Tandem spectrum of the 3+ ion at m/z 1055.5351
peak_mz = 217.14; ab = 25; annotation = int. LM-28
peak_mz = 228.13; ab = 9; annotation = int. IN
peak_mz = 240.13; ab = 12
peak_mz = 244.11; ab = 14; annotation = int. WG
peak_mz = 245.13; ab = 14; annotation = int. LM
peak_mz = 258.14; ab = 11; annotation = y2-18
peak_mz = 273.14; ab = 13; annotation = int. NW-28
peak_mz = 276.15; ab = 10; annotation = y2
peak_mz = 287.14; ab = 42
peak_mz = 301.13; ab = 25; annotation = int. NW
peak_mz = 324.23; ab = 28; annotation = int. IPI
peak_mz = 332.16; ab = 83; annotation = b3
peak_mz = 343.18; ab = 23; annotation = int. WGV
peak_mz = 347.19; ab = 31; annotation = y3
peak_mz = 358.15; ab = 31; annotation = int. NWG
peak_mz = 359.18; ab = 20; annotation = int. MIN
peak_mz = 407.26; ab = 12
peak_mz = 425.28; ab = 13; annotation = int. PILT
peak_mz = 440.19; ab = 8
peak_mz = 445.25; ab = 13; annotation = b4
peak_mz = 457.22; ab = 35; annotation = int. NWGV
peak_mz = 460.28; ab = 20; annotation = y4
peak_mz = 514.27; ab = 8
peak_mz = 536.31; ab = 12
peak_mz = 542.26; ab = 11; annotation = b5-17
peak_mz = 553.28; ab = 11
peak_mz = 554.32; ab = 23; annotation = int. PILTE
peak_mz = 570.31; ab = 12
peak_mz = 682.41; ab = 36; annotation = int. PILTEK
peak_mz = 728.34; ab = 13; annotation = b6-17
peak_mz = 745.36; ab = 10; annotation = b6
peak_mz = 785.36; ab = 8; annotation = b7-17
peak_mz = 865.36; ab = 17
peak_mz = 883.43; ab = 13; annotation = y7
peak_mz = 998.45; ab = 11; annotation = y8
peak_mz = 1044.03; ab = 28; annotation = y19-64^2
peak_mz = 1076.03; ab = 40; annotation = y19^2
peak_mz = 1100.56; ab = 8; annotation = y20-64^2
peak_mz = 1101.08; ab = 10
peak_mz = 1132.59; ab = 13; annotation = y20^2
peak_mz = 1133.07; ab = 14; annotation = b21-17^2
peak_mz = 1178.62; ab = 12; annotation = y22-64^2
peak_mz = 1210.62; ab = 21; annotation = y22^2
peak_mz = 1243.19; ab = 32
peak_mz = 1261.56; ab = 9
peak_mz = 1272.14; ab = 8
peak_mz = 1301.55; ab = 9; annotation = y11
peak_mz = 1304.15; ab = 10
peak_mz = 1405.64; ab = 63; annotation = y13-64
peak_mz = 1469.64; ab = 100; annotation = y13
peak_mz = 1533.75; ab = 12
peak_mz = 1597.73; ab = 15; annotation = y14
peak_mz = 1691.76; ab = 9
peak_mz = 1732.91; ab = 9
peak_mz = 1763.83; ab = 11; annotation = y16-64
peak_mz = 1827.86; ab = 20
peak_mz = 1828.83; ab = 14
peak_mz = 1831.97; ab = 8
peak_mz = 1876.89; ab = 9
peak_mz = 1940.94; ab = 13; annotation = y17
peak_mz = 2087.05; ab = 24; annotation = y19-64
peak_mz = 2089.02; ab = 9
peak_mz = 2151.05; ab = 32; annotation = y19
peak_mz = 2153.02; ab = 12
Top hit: SLMINWGVIPILTEKPASTDDM[Oxidation]FEIAEK, 99%
Molecular formula: C142H226N32O45S2 | Monoisotopic mass: 3163.5821 Da | Precursor mass error: +0.4 ppm | Backbone bonds with an ion: 14 of 27 | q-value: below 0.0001 | Protein match: Pyruvate kinase (pyk, A0AAX1K3G1)

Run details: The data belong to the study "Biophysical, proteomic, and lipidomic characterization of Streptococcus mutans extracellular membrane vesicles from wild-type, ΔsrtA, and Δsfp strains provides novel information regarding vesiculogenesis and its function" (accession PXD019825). organism=Streptococcus mutans serotype C. Conditions of this sample: material: cytoplasmic membrane; medium: Terleckyj defined medium; genotype: sfp deletion. Digested with trypsin. Instrument | Q Exactive HF.